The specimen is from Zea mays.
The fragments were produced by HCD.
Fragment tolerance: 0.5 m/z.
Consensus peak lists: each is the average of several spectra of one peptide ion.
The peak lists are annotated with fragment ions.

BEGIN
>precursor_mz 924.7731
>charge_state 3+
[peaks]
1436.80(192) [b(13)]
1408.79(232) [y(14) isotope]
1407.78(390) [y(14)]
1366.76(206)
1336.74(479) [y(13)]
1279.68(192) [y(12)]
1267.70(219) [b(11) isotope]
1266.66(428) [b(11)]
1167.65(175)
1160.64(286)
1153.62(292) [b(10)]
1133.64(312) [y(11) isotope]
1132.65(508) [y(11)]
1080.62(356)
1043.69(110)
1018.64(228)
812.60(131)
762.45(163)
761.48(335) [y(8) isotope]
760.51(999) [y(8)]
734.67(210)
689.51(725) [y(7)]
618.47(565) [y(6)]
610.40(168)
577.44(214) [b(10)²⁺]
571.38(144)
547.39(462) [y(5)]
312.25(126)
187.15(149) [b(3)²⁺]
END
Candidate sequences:
1. WVSGDNHVEELVAGFDQEAAAAVMAR - 90%
Formula: C120H182N34O40S
Monoisotopic mass: 2771.2973 Da
Share of listed intensity explained: 74%
Stretches of unproven order: W1-S3, G4-E10, D16-E18, A22-R26